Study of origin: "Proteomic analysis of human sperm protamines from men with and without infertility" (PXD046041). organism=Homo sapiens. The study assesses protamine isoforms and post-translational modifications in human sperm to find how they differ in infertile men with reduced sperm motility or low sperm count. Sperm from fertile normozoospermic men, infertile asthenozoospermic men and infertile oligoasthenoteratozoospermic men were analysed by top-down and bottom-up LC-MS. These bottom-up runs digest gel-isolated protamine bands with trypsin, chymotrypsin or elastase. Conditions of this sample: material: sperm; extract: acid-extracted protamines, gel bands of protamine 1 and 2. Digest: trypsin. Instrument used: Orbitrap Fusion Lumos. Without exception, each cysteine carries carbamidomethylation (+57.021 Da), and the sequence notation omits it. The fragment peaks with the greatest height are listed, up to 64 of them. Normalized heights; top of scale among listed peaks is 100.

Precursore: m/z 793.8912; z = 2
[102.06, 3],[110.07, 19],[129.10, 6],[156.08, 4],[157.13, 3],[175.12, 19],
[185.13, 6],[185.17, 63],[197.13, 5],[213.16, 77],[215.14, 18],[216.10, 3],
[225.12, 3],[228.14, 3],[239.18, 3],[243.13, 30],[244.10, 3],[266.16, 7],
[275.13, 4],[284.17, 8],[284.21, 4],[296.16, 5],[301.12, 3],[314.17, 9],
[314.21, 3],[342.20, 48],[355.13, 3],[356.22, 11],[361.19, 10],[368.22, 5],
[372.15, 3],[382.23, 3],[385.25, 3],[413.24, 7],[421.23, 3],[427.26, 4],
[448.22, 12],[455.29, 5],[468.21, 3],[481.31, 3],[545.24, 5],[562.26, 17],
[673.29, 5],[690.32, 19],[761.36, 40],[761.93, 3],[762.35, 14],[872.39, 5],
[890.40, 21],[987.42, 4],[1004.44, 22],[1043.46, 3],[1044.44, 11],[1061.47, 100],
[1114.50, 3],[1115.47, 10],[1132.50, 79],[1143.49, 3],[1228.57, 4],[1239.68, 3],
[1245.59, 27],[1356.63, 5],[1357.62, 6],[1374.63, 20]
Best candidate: VLELAGNEAQNSGER [99%]
Mods: none
Precursor mass error: -1.1 ppm
Bonds covered: 12 of 14
From protein: Histone H2A-Bbd type 2/3 (H2AB2, P0C5Z0)
Location: 67-81
Measured neutral mass: 1585.768 Da
Residues whose order the peaks leave open: V1-L2, G13-E14
Identified fragments:
[102.06, 3] = imm E,[110.07, 19] = none,[129.10, 6] = none,[156.08, 4] = none,[157.13, 3] = internal-LA-28,[175.12, 19] = y1,
[185.13, 6] = internal-LA,[185.17, 63] = a2,[197.13, 5] = none,[213.16, 77] = b2,[215.14, 18] = internal-LE-28,[216.10, 3] = internal-NE-28,
[225.12, 3] = internal-LE-18,[228.14, 3] = none,[239.18, 3] = none,[243.13, 30] = internal-LE,[244.10, 3] = internal-NE,[266.16, 7] = none,
[275.13, 4] = none,[284.17, 8] = none,[284.21, 4] = none,[296.16, 5] = internal-ELA-18,[301.12, 3] = internal-GNE,[314.17, 9] = internal-ELA,
[314.21, 3] = a3,[342.20, 48] = b3,[355.13, 3] = none,[356.22, 11] = internal-LEL,[361.19, 10] = y3,[368.22, 5] = none,
[372.15, 3] = internal-AGNE,[382.23, 3] = none,[385.25, 3] = none,[413.24, 7] = none,[421.23, 3] = none,[427.26, 4] = internal-LELA,
[448.22, 12] = y4,[455.29, 5] = b4,[468.21, 3] = none,[481.31, 3] = none,[545.24, 5] = y5-17,[562.26, 17] = y5,
[673.29, 5] = y6-17,[690.32, 19] = y6,[761.36, 40] = y7,[761.93, 3] = none,[762.35, 14] = none,[872.39, 5] = y8-18,
[890.40, 21] = y8,[987.42, 4] = y9-17,[1004.44, 22] = y9,[1043.46, 3] = y10-18,[1044.44, 11] = y10-17,[1061.47, 100] = y10,
[1114.50, 3] = y11-18,[1115.47, 10] = y11-17,[1132.50, 79] = y11,[1143.49, 3] = none,[1228.57, 4] = y12-17,[1239.68, 3] = none,
[1245.59, 27] = y12,[1356.63, 5] = y13-18,[1357.62, 6] = none,[1374.63, 20] = y13